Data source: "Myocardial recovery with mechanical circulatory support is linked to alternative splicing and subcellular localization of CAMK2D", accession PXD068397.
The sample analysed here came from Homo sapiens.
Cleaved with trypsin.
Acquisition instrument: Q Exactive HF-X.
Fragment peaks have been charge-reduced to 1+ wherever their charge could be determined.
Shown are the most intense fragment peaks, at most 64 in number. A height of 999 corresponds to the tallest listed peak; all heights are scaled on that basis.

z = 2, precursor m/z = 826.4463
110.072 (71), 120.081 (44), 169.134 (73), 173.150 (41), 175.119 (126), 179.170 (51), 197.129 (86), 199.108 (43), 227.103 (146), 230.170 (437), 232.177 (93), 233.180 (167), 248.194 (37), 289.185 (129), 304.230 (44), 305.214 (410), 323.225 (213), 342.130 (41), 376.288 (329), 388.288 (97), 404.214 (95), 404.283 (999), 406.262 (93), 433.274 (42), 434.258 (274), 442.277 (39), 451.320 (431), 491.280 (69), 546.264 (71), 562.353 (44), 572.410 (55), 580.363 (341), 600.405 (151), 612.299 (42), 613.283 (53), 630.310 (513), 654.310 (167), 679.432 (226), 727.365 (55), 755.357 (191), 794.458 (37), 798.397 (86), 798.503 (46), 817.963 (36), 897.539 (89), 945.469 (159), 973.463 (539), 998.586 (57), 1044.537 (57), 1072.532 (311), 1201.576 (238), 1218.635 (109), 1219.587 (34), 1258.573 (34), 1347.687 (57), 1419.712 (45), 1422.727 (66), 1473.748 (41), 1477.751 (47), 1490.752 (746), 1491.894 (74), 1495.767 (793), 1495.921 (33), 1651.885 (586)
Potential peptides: {"(+304.21)-EGM(+31.99)TAFVEK(+304.21)": 0.90}
PTMs: a TMTpro tag on the N-terminus, dioxidation on M3 and a TMTpro tag on K9 | Formula: C60[13C]14H120N12[15N]4O23S | Mass error: -0.2 ppm | Protein match: Enoyl-CoA hydratase, mitochondrial (ECHS1, P30084) | Residues: 274-282 | Taxon: Homo sapiens | Observed mass: 1650.878 Da | Order not shown by the fragments: A5-F6
Labelled peaks: 120.081 -> imm F | 305.214 -> cleaved tag | 406.262 -> a1 | 434.258 -> b1 | 451.320 -> y1 | 491.280 -> b2 | 562.353 -> y2-H2O | 580.363 -> y2 | 654.310 -> b3 | 679.432 -> y3 | 727.365 -> a4 | 755.357 -> b4 | 897.539 -> y5 | 945.469 -> a6 | 973.463 -> b6 | 998.586 -> y6 | 1044.537 -> a7 | 1072.532 -> b7 | 1201.576 -> b8 | 1218.635 -> y8 | 1651.885 -> precursor